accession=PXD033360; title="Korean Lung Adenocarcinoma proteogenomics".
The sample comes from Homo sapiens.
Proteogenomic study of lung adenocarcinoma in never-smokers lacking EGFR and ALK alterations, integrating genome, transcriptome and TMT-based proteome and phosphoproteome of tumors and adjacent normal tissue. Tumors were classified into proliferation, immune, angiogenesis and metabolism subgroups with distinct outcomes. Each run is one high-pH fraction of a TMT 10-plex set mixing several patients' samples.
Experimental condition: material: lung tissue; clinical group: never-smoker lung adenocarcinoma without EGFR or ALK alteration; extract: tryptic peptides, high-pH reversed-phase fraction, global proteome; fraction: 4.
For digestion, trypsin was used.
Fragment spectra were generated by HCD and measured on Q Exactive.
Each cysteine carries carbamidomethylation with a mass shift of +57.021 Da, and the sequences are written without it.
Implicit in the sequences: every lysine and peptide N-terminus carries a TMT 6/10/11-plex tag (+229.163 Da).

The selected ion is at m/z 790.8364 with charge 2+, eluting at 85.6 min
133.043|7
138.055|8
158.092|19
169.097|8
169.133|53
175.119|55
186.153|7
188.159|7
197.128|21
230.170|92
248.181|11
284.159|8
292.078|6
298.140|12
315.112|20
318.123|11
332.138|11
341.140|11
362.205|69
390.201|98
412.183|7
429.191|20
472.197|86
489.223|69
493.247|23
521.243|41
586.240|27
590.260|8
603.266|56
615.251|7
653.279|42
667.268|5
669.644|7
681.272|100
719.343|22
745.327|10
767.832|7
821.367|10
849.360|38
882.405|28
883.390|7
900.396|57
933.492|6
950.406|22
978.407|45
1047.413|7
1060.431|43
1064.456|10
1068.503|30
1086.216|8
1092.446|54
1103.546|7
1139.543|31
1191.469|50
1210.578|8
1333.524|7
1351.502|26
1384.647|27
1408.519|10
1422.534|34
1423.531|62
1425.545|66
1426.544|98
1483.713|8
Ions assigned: [(681.272, "b3"), (390.201, "b1"), (230.170, "whole tag"), (472.197, "y4-NH3"), (489.223, "y4"), (362.205, "a1"), (900.396, "y8"), (603.266, "y5"), (175.119, "y1"), (1092.446, "b7"), (1191.469, "y10"), (978.407, "b6"), (1060.431, "y9"), (653.279, "a3"), (521.243, "b2"), (849.360, "b5"), (586.240, "y5-NH3"), (493.247, "a2"), (950.406, "a6"), (315.112, "internal PGC"), (158.092, "y1-NH3"), (298.140, "internal PAE"), (318.123, "y2-NH3"), (821.367, "a5"), (1064.456, "a7"), (169.097, "internal PA"), (133.043, "Imm-C(cam)"), (412.183, "internal PAEN"), (292.078, "internal MC")]
Suggested sequence: CMCPAENPGCR
Match confidence: near certain, 99%
Modified residues: only the fixed ones; Chemical formula: C58[13C]4H102N19[15N]O20S4; Calculated monoisotopic mass: 1579.6567 Da; Bonds covered: 7 of 10; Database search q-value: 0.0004; Protein match: Fibulin-5 (FBLN5, Q9UBX5); Location: 332-342; Observed mass: 1579.658 Da; Residues the ladder does not order: P4-A5, P8-C10